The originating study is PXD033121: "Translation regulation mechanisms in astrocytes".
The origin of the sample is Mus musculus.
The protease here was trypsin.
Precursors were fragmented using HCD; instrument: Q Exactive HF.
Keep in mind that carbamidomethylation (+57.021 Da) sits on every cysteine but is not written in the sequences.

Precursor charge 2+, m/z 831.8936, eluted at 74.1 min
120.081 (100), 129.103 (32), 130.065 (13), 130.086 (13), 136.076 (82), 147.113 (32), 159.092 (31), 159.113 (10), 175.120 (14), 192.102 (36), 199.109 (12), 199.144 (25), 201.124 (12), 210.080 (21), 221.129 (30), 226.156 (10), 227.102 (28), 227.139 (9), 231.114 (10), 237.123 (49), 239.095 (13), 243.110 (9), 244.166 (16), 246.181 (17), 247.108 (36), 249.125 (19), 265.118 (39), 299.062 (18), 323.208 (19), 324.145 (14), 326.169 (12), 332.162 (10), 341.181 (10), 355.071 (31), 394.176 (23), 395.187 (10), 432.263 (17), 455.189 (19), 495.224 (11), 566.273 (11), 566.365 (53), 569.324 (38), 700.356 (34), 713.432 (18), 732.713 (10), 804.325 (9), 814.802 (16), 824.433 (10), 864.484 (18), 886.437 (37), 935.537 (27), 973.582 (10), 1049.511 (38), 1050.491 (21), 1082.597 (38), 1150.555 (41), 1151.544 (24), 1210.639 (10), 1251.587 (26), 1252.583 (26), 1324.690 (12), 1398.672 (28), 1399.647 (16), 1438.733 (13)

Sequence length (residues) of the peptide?
It has 12 residues.

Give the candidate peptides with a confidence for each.
YTFTTYWMHWVK
Probability: 0.99
Lower-ranked matches: none

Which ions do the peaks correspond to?
147.113 y1, 246.181 y2, 432.263 y3, 569.324 y4, 700.356 y5, 886.437 y6, 1049.511 y7, 1150.555 y8, 1251.587 y9, 1398.672 y10, 265.118 b2, 129.103 y1-H2O, 130.086 y1-NH3, 247.108 b2-H2O, 394.176 b3-H2O, 495.224 b4-H2O, 237.123 a2, 221.129 internal TF-CO, 231.114 internal TF-H2O, 249.125 internal TF, 324.145 internal HW, 455.189 internal WMH, 120.081 F immonium, 136.076 Y immonium, 159.092 W immonium, 1252.583 y9 isotope

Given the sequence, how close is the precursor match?
Computed m/z 831.8923, giving +1.5 ppm error.

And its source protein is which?
ScFv 6H8 protein (scFv 6H8, Q7TQM2), residues 27 to 38 (other genes whose proteins hold it: 1).

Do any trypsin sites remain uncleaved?
None.

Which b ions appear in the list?
b2.